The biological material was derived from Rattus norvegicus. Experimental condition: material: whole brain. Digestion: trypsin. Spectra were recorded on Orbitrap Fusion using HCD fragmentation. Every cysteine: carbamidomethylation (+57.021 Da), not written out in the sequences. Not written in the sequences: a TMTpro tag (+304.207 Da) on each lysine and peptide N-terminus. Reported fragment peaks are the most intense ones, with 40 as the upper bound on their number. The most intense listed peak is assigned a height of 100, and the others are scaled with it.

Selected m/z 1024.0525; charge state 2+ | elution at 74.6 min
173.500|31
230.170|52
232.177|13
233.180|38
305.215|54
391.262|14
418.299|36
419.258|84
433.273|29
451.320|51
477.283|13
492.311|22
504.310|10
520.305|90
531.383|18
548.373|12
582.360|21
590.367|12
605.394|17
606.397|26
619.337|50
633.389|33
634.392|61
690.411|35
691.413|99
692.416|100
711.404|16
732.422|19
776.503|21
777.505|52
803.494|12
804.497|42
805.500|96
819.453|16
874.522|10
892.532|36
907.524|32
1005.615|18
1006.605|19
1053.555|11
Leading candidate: QADLSFSSPVEMK
Est. probability: 0.99
Chemical formula: C78[13C]14H149N17[15N]4O28S; Share of listed intensity explained: 22%; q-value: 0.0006; Source protein: Heterogeneous nuclear ribonucleoprotein C (Hnrnpc, G3V9R8); Location: 210-222; Order not shown by the fragments: F6-S7, P9-V10
Fragment annotation:
451.320 y(1)
582.360 y(2)
711.404 y(3)
907.524 y(5)
433.273 b(1)
504.310 b(2)
619.337 b(3)
732.422 b(4)
819.453 b(5)
1053.555 b(7)
305.215 intact tag